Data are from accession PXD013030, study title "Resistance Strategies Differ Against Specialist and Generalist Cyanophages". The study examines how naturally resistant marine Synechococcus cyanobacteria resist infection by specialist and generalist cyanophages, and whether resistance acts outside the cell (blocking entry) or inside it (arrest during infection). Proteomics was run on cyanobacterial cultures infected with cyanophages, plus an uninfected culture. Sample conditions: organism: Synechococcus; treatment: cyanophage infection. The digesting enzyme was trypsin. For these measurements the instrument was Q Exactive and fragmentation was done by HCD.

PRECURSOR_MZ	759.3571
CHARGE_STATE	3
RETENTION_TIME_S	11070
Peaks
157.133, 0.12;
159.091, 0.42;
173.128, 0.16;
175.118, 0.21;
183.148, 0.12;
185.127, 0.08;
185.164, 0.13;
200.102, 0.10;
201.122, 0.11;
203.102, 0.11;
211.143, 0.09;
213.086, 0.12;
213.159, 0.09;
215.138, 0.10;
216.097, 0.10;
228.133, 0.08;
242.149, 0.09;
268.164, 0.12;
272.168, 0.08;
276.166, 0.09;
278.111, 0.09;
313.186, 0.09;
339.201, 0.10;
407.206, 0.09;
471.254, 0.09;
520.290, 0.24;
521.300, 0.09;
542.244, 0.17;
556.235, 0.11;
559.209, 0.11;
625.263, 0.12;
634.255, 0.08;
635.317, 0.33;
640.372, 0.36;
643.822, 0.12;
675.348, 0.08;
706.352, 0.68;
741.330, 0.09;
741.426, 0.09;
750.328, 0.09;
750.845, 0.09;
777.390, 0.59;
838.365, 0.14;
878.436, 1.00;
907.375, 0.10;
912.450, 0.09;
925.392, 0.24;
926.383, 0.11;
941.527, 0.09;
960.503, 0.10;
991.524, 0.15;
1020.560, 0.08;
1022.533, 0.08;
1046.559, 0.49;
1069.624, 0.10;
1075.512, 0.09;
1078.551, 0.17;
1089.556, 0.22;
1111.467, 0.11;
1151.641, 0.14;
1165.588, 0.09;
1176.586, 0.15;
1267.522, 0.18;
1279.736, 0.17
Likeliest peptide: ALQDHSADSWSSLTAADLMTR, 0.99
Formula: C95H150N28O35S
Share of listed intensity explained: 54%
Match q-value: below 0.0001
Labelled peaks:
y8: 878.436
y6: 706.352
y7: 777.390
W immonium: 159.091
y5: 635.317
b9: 925.392
y4: 520.290
y1: 175.118
b12-H2O: 1267.522
y10: 1078.551
int SL-CO: 173.128
y9: 991.524
b8: 838.365
a2: 157.133
int SL: 201.122
b10++: 556.235
b10: 1111.467
int LT: 215.138
y2: 276.166
y11: 1165.588
int LQ: 242.149
y3: 407.206
b14-H2O++: 741.330
b3: 313.186
b2: 185.127